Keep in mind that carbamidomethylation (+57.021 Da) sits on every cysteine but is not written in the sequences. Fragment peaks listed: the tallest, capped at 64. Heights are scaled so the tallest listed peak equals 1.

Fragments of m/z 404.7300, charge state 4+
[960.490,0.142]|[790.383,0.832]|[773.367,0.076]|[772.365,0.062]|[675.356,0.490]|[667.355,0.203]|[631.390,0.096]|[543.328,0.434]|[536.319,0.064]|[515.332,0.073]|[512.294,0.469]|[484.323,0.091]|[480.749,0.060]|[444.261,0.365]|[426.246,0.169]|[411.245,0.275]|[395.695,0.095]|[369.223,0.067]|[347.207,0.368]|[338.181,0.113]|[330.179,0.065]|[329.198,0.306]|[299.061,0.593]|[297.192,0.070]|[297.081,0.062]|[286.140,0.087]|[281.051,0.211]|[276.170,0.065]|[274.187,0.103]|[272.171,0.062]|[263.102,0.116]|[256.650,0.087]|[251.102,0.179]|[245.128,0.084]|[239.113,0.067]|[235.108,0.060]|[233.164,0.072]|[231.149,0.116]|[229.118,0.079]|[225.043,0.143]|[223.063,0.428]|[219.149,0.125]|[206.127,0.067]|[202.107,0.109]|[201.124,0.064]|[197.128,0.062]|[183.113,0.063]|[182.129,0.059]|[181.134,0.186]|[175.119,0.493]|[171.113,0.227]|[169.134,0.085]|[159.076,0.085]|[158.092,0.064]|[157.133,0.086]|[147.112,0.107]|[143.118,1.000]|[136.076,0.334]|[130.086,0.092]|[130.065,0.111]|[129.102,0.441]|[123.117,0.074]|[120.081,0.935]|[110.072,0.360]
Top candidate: KAFPVLGIDYTHVR - 99%
Elemental formula: C76H118N20O19 | Mass error: +1.7 ppm | Explained intensity: 68% | Backbone bonds with an ion: 10 of 13 | Protein match: Sodium/hydrogen exchanger 1 (SLC9A1, P19634) | Protein positions: 87-100 | Neutral mass: 1614.891 Da | Residues the ladder does not order: K1-F3, G7-I8
Fragment assignments:
m/z 143.118: LG-CO internal
m/z 120.081: immonium F
m/z 790.383: y6
m/z 175.119: y1
m/z 675.356: y5
m/z 512.294: y4
m/z 543.328: b5
m/z 347.207: b3
m/z 444.261: b4
m/z 110.072: immonium H
m/z 136.076: immonium Y
m/z 329.198: b3-H2O
m/z 411.245: y3
m/z 171.113: LG internal
m/z 426.246: b4-H2O
m/z 960.490: y8
m/z 338.181: y5^2+
m/z 274.187: y2
m/z 395.695: y6^2+
m/z 256.650: y4^2+
m/z 286.140: GID internal
m/z 169.134: PV-CO internal
m/z 245.128: FP internal
m/z 229.118: ID internal
m/z 515.332: a5
m/z 239.113: TH internal
m/z 206.127: y3^2+
m/z 330.179: b3-NH3
m/z 158.092: y1-NH3
m/z 201.124: ID-CO internal
m/z 183.113: b2-NH3
m/z 272.171: b5^2+
m/z 197.128: PV internal
m/z 772.365: y6-H2O
m/z 480.749: y8^2+
m/z 182.129: b2-H2O

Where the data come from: Species sampled: Homo sapiens. Experimental condition: material: primary fibroblasts; treatment: untreated control; extract: cytoplasmic fraction; method: LC-MS/MS data-dependent, Q Exactive, label-free. Protein cleavage by trypsin. Frag. method: HCD.